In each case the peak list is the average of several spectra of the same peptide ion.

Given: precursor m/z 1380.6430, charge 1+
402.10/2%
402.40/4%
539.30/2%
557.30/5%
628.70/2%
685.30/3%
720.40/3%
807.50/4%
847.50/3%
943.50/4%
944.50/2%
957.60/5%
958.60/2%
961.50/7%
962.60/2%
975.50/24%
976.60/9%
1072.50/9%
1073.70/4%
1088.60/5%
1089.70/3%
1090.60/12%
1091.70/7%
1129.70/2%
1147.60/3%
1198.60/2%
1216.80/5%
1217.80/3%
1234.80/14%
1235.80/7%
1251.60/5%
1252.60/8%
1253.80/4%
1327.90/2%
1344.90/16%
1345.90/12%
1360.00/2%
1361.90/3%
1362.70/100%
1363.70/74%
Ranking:
- EYLPASYHEGSK, probability 99%
Mods: none; Chemical formula: C62H89N15O21; Calculated monoisotopic mass: 1379.6357 Da; Matched intensity: 50%; Source protein: Bifunctional aldehyde-alcohol dehydrogenase AdhE (adhE, P0A9Q7); Residues: 684-695; Organism: Escherichia coli
Matched peaks:
402.10/2% "?"
402.40/4% "?"
539.30/2% "?"
557.30/5% "?"
628.70/2% "?"
685.30/3% "?"
720.40/3% "y6"
807.50/4% "?"
847.50/3% "?"
943.50/4% "b8-H2O"
944.50/2% "?"
957.60/5% "?"
958.60/2% "?"
961.50/7% "b8"
962.60/2% "b8 13C"
975.50/24% "y9"
976.60/9% "y9 13C"
1072.50/9% "b9-H2O"
1073.70/4% "b9-H2O 13C"
1088.60/5% "y10"
1089.70/3% "y10 13C"
1090.60/12% "b9"
1091.70/7% "b9 13C"
1129.70/2% "?"
1147.60/3% "b10"
1198.60/2% "?"
1216.80/5% "?"
1217.80/3% "?"
1234.80/14% "?"
1235.80/7% "?"
1251.60/5% "?"
1252.60/8% "?"
1253.80/4% "?"
1327.90/2% "?"
1344.90/16% "?"
1345.90/12% "?"
1360.00/2% "?"
1361.90/3% "?"
1362.70/100% "precursor-H2O"
1363.70/74% "?"

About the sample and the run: Organism of origin: Escherichia coli. Fragmented by CID. Fragment m/z values are accurate only to about 0.5.